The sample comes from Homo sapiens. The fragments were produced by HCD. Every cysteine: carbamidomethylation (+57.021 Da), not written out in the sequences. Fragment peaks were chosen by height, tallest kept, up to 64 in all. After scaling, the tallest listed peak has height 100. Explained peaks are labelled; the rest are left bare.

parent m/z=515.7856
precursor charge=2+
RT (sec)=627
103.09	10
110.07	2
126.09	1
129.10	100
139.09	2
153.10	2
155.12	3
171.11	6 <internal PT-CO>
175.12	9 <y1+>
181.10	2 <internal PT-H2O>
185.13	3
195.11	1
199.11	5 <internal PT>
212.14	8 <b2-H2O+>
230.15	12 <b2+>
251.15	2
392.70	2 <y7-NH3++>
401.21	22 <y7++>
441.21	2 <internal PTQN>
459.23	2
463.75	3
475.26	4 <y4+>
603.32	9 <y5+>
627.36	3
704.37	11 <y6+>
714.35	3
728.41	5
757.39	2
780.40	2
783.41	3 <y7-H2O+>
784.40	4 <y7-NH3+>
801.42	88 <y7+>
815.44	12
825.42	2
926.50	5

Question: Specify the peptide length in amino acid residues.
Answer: Length: 9 residues.

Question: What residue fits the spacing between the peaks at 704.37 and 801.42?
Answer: The gap comes to 97.05. The residue that fits is proline (P), residue mass 97.05.

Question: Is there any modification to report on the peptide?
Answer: The answer is no.

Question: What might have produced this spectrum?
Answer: TKPTQNSVR (99%)

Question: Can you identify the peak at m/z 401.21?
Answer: Identity of m/z 401.21: y7++ - the last 7 residues (PTQNSVR), charge 2+.

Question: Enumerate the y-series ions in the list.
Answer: y1, y4, y5, y6 and y7.

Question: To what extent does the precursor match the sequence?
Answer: We calculate m/z 515.7856, so the error is -0.1 ppm.